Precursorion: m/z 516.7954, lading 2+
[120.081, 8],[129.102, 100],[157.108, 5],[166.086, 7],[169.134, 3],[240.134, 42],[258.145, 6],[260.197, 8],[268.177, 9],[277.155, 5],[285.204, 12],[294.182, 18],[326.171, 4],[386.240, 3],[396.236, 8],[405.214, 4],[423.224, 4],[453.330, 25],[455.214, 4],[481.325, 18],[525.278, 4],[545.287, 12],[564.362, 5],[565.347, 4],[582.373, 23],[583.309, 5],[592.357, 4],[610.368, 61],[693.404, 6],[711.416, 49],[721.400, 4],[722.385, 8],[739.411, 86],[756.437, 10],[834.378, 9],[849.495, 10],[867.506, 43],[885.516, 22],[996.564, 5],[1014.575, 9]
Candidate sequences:
1. RKPVEEKF [99%]
Chemical formula: C47H77N13O13; Monoisotopic mass: 1031.5764 Da; Share of listed intensity explained: 68%; Backbone bonds with an ion: 6 of 7; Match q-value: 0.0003; Protein match: Probable methylcrotonoyl-CoA carboxylase beta chain, mitochondrial (mccc-2, P34385); Taxon: Caenorhabditis elegans; Order not shown by the fragments: R1-K2
Fragment assignments:
  120.081 Imm-F
  166.086 y1
  240.134 int(EK-H2O)
  258.145 int(EK)
  268.177 b2-NH3
  277.155 y2-NH3
  285.204 b2
  294.182 y2
  326.171 y5++
  405.214 y3-H2O
  423.224 y3
  453.330 a4
  455.214 int(PVEE)
  481.325 b4
  582.373 a5
  583.309 int(PVEEK)
  592.357 b5-H2O
  610.368 b5
  711.416 a6
  721.400 b6-H2O
  722.385 b6-NH3
  739.411 b6
  849.495 b7-H2O
  867.506 b7

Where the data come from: The sample under study is from Caenorhabditis elegans. Experimental condition: strain: syp-4::ha(ie29); gfp::cosa-1(meIs8); genotype: HA-tagged SYP-4, GFP-tagged COSA-1; material: meiotic nuclei from germline; time: young adult (48 hours after L1); medium: peptone-enriched nematode growth medium with E. coli OP50; treatment: bait: anti-HA antibody (SYP-4::HA); extract: anti-HA immunoprecipitation, in-gel digestion. Proteins were proteolysed with chymotrypsin.